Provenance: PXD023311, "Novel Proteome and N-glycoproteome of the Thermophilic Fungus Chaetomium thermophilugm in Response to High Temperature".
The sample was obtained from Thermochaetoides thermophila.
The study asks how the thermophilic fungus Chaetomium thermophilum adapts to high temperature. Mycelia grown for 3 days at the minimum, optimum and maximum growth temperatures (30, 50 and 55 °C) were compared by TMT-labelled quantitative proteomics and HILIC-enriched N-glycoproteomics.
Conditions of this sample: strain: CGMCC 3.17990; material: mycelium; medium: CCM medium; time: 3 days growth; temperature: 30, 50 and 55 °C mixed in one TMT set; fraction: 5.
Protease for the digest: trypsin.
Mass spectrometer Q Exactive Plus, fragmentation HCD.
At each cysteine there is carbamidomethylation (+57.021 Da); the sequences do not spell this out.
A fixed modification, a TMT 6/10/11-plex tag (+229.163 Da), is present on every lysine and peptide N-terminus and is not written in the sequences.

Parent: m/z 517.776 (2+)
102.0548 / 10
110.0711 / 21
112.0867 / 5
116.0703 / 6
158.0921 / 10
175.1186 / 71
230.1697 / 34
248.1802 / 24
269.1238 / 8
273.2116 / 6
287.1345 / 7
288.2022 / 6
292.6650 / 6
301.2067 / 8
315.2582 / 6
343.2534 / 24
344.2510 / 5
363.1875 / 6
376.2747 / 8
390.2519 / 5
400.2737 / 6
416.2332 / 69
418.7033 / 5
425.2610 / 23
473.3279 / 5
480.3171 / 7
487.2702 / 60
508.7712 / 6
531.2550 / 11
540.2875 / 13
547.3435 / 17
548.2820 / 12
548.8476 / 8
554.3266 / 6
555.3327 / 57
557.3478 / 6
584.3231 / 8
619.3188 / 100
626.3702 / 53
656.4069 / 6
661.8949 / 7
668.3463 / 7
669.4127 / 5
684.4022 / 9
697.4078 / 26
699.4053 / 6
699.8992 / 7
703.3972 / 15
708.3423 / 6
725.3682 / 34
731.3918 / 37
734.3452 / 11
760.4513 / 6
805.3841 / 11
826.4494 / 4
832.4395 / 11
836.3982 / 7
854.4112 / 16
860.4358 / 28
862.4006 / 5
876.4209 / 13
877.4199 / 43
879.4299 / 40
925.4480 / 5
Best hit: ADAPFER
ID confidence: 0.99
Elemental formula: C43[13C]4H72N11[15N]O14
Monoisotopic mass: 1033.5395 Da
Matched intensity: 47%
Bonds covered: 6 of 6
Source protein: Putative paired amphipathic helix protein (CTHT_0054930, G0SBV5)
Protein positions: 1355-1361
Species: Chaetomium thermophilum
Peak assignments: 102.0548 (Imm-E); 112.0867 (Imm-R-NH3); 158.0921 (y1-NH3); 175.1186 (y1); 230.1697 (whole tag); 273.2116 (a1); 287.1345 (y2-NH3); 301.2067 (b1); 416.2332 (b2); 487.2702 (b3); 508.7712 (parent-H2O++); 531.2550 (y4-NH3); 548.2820 (y4); 584.3231 (b4); 619.3188 (y5); 703.3972 (a5); 731.3918 (b5); 734.3452 (y6); 832.4395 (a6); 860.4358 (b6)